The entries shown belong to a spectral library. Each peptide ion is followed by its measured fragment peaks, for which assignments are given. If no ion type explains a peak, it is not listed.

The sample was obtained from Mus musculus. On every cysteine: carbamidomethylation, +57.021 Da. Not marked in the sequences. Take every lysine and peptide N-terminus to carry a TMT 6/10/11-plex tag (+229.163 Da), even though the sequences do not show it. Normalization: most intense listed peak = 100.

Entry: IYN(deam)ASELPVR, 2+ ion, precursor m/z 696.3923
230.1710|100 "whole tag"
771.4388|61 "y7"
908.4596|53 "b6"
175.1197|46 "y1"
354.2146|46 "y3-NH3"
621.3467|44 "b3"
484.3257|40 "y4"
315.2602|30 "a1"
343.2553|27 "b1"
1049.5303|26 "y9"
779.4167|23 "b5"
371.2412|19 "y3"
169.1343|19 "int. PV-CO"
197.1292|17 "int. PV"
880.4646|17 "a6"
692.3842|17 "b4"
1021.5443|15 "b7"
761.4062|10 "b5-H2O"
886.4662|10 "y8"
506.3193|9 "b2"
136.0763|9 "immonium Y"
257.1617|9 "y2-NH3"
890.4492|8 "b6-H2O"
467.2991|7 "y4-NH3"
158.0930|6 "y1-NH3"
279.0986|6 "int. YN(deam)"
751.4216|5 "a5"
ID confidence: 99%